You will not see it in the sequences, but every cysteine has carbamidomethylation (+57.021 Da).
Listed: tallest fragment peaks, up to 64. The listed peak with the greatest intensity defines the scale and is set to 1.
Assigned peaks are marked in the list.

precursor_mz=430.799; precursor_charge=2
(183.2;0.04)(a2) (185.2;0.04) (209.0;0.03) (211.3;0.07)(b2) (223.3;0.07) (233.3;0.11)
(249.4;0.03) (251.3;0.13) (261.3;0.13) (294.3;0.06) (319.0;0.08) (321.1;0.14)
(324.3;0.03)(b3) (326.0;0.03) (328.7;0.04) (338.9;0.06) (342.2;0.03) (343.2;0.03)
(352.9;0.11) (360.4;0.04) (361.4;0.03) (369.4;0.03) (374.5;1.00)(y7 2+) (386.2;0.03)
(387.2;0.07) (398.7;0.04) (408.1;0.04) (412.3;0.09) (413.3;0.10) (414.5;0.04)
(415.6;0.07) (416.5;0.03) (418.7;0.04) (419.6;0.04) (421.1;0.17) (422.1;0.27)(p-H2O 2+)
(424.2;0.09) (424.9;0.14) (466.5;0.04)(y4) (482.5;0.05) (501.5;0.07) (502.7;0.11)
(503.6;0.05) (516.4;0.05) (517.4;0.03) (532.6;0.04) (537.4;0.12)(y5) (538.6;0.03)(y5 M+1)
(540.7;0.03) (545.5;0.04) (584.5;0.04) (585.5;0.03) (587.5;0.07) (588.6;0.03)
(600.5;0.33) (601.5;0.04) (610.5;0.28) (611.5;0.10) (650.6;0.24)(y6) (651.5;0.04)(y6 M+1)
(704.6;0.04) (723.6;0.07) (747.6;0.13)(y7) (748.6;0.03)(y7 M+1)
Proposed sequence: LPLATIVK[+6.0201]
Estimated confidence: high, 90%
Modifications: a heavy SILAC label on K8; Chemical formula: C35[13C]6H75N9O10; Share of listed intensity explained: 36%; Neutral mass: 859.583 Da; Order taken from the database: T5-K8

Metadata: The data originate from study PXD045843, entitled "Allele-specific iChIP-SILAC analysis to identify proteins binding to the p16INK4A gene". The analysed material came from Homo sapiens. Insertional ChIP (iChIP) was used to identify proteins binding to the p16INK4A gene in the human colon cancer cell line HCT116. A LexA-binding element was knocked into the p16INK4A promoter, a 3xFLAG-tagged LexA DNA-binding domain was expressed, and heavy and light SILAC-labelled cells were mixed, immunoprecipitated with anti-FLAG and analysed by LC-MS/MS. Conditions of this sample: strain: HCT116; material: cells; treatment: anti-FLAG immunoprecipitation (iChIP of p16INK4A locus). The peptides come from proteins digested with trypsin. Fragmentation was carried out by CID, with LTQ Orbitrap Velos as the instrument. Low-resolution MS/MS; allow 0.5 m/z on fragment masses.